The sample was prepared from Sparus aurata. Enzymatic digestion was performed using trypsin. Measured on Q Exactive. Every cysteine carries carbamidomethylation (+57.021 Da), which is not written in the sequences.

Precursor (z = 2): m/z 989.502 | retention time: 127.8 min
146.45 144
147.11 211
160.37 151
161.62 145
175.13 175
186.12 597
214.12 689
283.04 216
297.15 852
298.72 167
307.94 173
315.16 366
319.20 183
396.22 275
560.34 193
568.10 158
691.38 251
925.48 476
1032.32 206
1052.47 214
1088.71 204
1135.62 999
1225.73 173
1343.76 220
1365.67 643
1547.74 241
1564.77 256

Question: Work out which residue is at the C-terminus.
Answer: Lysine, K.

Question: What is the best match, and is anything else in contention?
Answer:
- NVTVQADDPISFMQLTAK - 99%

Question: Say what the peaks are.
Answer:
* 147.11 = y1
* 186.12 = a2
* 214.12 = b2
* 297.15 = b3-H2O
* 315.16 = b3
* 319.20 = y3
* 396.22 = b4-H2O
* 560.34 = y5
* 691.38 = y6
* 925.48 = y8
* 1135.62 = y10
* 1365.67 = y12
* 1547.74 = y14-NH3
* 1564.77 = y14